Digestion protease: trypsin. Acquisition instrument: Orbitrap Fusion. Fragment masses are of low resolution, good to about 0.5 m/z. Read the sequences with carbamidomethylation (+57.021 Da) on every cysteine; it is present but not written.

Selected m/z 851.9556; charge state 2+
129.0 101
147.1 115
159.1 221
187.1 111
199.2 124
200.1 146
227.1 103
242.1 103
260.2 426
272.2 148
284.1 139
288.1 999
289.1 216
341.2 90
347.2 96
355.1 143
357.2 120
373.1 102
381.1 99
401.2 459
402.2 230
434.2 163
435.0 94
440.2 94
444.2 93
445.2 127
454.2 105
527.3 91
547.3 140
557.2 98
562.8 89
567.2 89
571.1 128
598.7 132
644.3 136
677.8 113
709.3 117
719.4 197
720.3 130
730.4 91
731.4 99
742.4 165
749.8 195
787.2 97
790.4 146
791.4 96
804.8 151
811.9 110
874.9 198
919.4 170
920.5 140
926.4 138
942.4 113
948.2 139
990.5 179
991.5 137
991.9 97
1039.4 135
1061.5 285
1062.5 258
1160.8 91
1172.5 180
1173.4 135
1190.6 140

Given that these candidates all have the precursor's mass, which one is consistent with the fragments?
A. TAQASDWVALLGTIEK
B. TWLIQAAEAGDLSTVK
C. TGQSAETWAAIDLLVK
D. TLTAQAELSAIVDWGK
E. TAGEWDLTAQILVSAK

B fits best.

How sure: almost certain
Matched peaks: b2 288.1; b3 401.2; a2 260.2; y11 1061.5; immonium W 159.1; y7 719.4; y12-NH3 1172.5; y10 990.5; y9 919.4; y4 434.2; y8 790.4; y5 547.3; y10 isotope 991.5; y6-H2O 644.3; y12-NH3 isotope 1173.4; y1 147.1; y3 347.2; y8 isotope 791.4